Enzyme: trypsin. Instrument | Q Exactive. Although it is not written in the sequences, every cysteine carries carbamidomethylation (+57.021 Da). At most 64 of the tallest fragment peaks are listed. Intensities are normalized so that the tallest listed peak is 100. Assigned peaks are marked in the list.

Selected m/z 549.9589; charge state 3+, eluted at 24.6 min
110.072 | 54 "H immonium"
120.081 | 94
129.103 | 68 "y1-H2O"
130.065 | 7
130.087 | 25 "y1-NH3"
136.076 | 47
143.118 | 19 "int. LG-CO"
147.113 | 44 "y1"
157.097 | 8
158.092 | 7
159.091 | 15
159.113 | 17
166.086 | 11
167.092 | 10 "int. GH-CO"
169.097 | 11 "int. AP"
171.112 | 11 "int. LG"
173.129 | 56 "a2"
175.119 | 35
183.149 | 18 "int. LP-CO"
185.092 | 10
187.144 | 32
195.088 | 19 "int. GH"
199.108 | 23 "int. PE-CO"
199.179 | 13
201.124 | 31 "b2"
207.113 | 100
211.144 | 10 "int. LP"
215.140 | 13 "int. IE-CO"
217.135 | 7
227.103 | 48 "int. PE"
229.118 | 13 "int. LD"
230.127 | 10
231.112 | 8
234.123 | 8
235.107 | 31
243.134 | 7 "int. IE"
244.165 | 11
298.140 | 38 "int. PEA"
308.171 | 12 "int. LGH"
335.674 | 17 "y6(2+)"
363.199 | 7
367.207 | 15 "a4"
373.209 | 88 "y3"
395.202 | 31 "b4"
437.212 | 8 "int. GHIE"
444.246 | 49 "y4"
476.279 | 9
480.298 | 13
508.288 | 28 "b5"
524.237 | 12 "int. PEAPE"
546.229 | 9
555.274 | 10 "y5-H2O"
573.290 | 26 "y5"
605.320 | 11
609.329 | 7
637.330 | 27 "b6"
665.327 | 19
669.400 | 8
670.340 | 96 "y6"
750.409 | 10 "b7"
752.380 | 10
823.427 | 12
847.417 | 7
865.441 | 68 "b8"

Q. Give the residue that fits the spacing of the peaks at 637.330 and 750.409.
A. A difference of 113.079 is observed; it matches leucine or isoleucine (L/I), residue mass 113.084.

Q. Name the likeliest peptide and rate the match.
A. SLGHIELDLPEAPEK, 99%

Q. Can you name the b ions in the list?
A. b2, b4, b5, b6, b7 and b8.

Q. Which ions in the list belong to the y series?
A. y1, y3, y4, y5 and y6.

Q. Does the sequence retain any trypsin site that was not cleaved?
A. Zero.

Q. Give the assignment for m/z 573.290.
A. At m/z 573.290: y5, corresponding to the last 5 residues (EAPEK), charge 1+.